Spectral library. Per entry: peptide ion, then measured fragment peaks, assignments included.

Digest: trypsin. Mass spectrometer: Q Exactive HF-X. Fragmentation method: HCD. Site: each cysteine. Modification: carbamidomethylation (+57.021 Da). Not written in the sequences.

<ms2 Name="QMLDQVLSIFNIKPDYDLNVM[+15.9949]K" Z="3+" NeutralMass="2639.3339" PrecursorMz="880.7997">
<x>101.073 120.083 129.104 133.088 136.077 147.115 167.084 184.110 200.143 201.126 216.669 228.137 229.120 232.115 242.100 244.096 260.111 262.122 294.152 300.914 300.956 356.168 357.180 373.195 375.207 393.223 419.063 456.254 470.213 471.199 488.223 575.326 598.275 599.256 619.815 620.356 698.329 733.379 806.914 807.409 810.424 853.450 853.794 863.453 869.116 874.803 898.453 906.974 931.516 963.519 981.555 1013.047 1045.578 1046.521 1077.080 1110.528 1134.607 1135.092 1157.603 1159.634 1174.618 1191.129 1238.634 1271.658</x>
<height>0.142 0.210 0.577 0.104 0.106 0.153 0.283 0.438 0.120 0.172 0.222 0.122 0.185 0.470 0.114 0.248 0.417 0.107 0.297 0.128 0.211 0.247 0.216 0.260 0.100 0.153 0.131 0.104 0.174 0.324 0.200 0.162 0.110 0.333 0.139 0.278 0.341 0.131 0.113 0.136 0.103 0.151 0.259 0.133 0.099 0.525 0.234 0.411 0.237 0.617 0.125 0.234 0.134 0.359 0.164 1.000 0.278 0.250 0.105 0.187 0.109 0.242 0.285 0.112</height>
<ann>"a1" "immonium F" "y1-18" "" "immonium Y" "y1" "" "" "int QV-28" "int LS" "" "int QV" "int LD" "a2" "b2-18" "int DQ" "b2" "int FN" "y2" "" "" "b3-17" "int LDQ" "b3" "y3-18" "y3" "" "int LDQV" "b4-18" "b4-17" "b4" "" "b5-18" "b5-17" "y10^2+" "y5" "b6-17" "y12^2+" "y13^2+" "y13^2+ isotope" "b7-18" "" "" "y14^2+" "" "" "y15-17^2+" "y15^2+" "y16-64^2+" "y16^2+" "" "y17^2+" "" "y9-64" "y18^2+" "y9" "y19^2+" "" "" "" "y10-64" "y20^2+" "b21-18^2+" "b11-18"</ann>
</ms2>
Reliability: 0.99

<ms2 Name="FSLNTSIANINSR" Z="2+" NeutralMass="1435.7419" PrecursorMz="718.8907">
<x>101.073 102.057 120.083 129.104 130.088 136.078 143.120 147.115 155.083 173.095 173.131 175.121 183.079 187.147 199.183 200.142 201.090 201.126 207.116 215.142 216.101 217.101 228.137 235.111 243.137 248.074 248.165 262.155 296.165 315.171 329.187 330.186 376.198 398.209 417.213 462.241 489.285 536.286 545.281 546.293 563.287 580.315 592.832 593.328 603.329 655.919 656.423 663.391 674.367 692.371 710.378 787.452 874.485 964.517 965.528 975.536 1071.565 1072.557 1075.489 1089.578 1093.575 1094.565 1202.666 1208.638</x>
<height>0.096 0.123 0.459 0.234 0.069 0.075 0.083 0.188 0.060 0.147 0.136 0.159 0.078 0.089 0.079 0.146 0.190 0.165 0.251 0.119 0.157 0.158 0.204 0.387 0.132 0.064 0.119 0.093 0.073 0.088 0.065 0.285 0.238 0.104 0.069 0.091 0.147 0.113 0.068 0.118 0.066 0.102 0.067 0.089 0.385 0.060 0.100 0.210 1.000 0.089 0.070 0.520 0.806 0.076 0.079 0.516 0.085 0.173 0.063 0.521 0.078 0.065 0.104 0.062</height>
<ann>"" "" "immonium F" "" "" "" "" "" "" "" "int SL-28" "y1" "" "" "" "int LN-28" "" "int SL" "a2" "" "int NT" "b2-18" "int LN" "b2" "" "" "" "y2" "" "int SLN" "int LNT" "b3-18" "y3" "" "" "b4" "y4" "y10-18^2+" "b5-18" "" "b5" "" "y11-18^2+" "y11-17^2+" "y5" "" "" "" "y6" "" "prec-17^2+" "y7" "y8" "" "" "y9" "y10-18" "y10-17" "" "y10" "" "" "y11" ""</ann>
</ms2>
Reliability: 0.99

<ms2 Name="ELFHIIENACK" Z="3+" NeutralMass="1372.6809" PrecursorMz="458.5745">
<x>102.057 110.073 120.083 129.068 129.104 130.088 133.045 136.077 141.068 143.120 147.115 166.064 173.131 197.131 199.183 200.142 201.126 215.142 223.159 225.127 226.085 232.078 243.137 245.080 251.154 257.143 268.112 285.138 289.136 297.124 307.148 315.133 336.244 345.151 346.115 346.184 354.220 378.185 398.224 475.206 476.268 481.263 483.316 484.246 490.261 492.230 492.756 493.242 509.258 527.268 557.779 566.292 575.340 594.348 603.255 603.366 621.274 622.349 690.367 716.431 734.361 735.436 803.463 847.446</x>
<height>0.340 0.286 0.464 0.061 0.256 0.115 0.180 0.107 0.074 0.130 0.261 0.059 0.160 0.711 0.095 0.070 0.145 0.282 0.125 0.102 0.058 0.060 0.057 0.065 0.111 0.097 0.094 0.475 0.064 0.110 0.490 0.067 0.116 0.052 0.052 0.087 0.261 0.324 0.288 0.123 0.052 0.259 0.159 0.053 0.068 0.472 0.168 0.094 1.000 0.066 0.058 0.095 0.059 0.293 0.240 0.083 0.467 0.732 0.074 0.138 0.179 0.218 0.177 0.167</height>
<ann>"a1" "immonium H" "immonium F" "" "y1-18" "y1-17" "immonium C(cam)" "" "" "" "y1" "" "" "" "" "" "" "a2" "int HI-28" "b2-18" "" "int AC" "b2" "" "int HI" "int FH-28" "" "int FH" "y2-18" "int ENA-18" "y2" "int ENA" "" "" "" "" "" "y3" "int LFH" "y4-17" "" "" "" "y8-17^2+" "" "y4" "y8^2+" "" "b4-18" "b4" "y9-17^2+" "y9^2+" "" "" "" "" "y5" "b5-18" "" "" "y6" "b6-18" "" "y7"</ann>
</ms2>
Reliability: 0.99

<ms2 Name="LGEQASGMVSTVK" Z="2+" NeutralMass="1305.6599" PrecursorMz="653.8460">
<x>101.073 102.057 129.104 130.088 136.077 147.078 147.115 159.115 171.115 187.074 187.110 198.126 200.141 216.137 218.153 240.101 246.185 256.133 258.113 300.160 315.133 317.187 331.239 347.234 386.171 402.276 403.282 428.219 434.268 454.236 495.264 499.259 516.801 517.305 532.308 533.342 534.337 551.815 560.320 560.820 595.330 603.835 604.337 636.347 644.865 645.377 664.378 721.402 774.459 775.454 808.433 879.472 902.490 903.490 904.500 975.507 990.506 1007.529 1032.593 1033.592 1089.589 1120.629 1193.592 1207.658</x>
<height>0.154 0.184 1.000 0.221 0.100 0.078 0.613 0.172 0.305 0.246 0.136 0.115 0.082 0.305 0.460 0.192 0.080 0.097 0.114 0.273 0.216 0.153 0.087 0.092 0.093 0.093 0.119 0.181 0.325 0.092 0.171 0.077 0.117 0.196 0.077 0.216 0.079 0.098 0.210 0.468 0.077 0.252 0.876 0.123 0.355 0.081 0.073 0.375 0.120 0.168 0.759 0.571 0.086 0.213 0.438 0.157 0.212 0.170 0.079 0.084 0.096 0.192 0.166 0.100</height>
<ann>"immonium Q" "immonium E" "y1-18" "y1-17" "" "" "y1" "" "b2" "" "" "" "" "" "" "" "y2" "" "" "b3" "int GEQ" "" "" "y3" "int GEQA" "" "" "b4" "y4" "" "y10-18^2+" "b5" "" "" "" "y5" "" "" "" "" "" "" "" "" "" "" "y6" "y7" "" "" "y8" "y9" "" "" "" "" "y10-17" "y10" "" "" "" "" "y12" ""</ann>
</ms2>
Reliability: 0.99

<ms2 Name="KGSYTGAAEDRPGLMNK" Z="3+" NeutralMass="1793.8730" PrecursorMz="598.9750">
<x>102.057 110.073 129.104 130.088 136.078 147.115 157.136 169.136 175.122 186.090 199.183 215.143 226.122 227.179 244.134 251.154 261.159 300.936 408.237 436.217 465.751 470.231 482.275 482.779 491.290 501.274 541.740 576.348 578.319 580.312 581.305 587.294 589.366 589.773 591.311 592.973 593.298 629.830 665.334 680.353 693.873 702.360 730.370 732.372 744.395 761.882 767.882 776.370 794.360 805.390 816.891 824.902 825.398 833.909 839.373 840.366 841.367 905.404 911.381 912.380 968.409 969.409 970.404 1011.450</x>
<height>0.076 0.152 1.000 0.158 0.358 0.307 0.066 0.134 0.302 0.214 0.566 0.091 0.198 0.246 0.097 0.101 0.145 0.182 0.087 0.071 0.132 0.169 0.089 0.126 0.069 0.094 0.092 0.201 0.080 0.084 0.101 0.082 0.180 0.100 0.070 0.195 0.448 0.108 0.074 0.141 0.213 0.180 0.083 0.116 0.127 0.090 0.247 0.085 0.093 0.142 0.066 0.192 0.284 0.355 0.074 0.123 0.125 0.123 0.066 0.073 0.089 0.266 0.311 0.082</height>
<ann>"immonium E" "" "y1-18" "y1-17" "immonium Y" "y1" "" "" "" "" "" "" "" "" "y2-17" "" "y2" "" "y7^2+" "" "y8^2+" "" "" "" "" "" "" "" "" "" "" "" "" "" "" "prec-18^3+" "prec-17^3+" "y12^2+" "b7" "y13^2+" "" "b14^2+" "" "" "" "y14^2+" "b15^2+" "" "" "y15^2+" "" "b16^2+" "y16-17^2+" "y16^2+" "" "" "" "" "" "" "" "" "" ""</ann>
</ms2>
Reliability: 0.99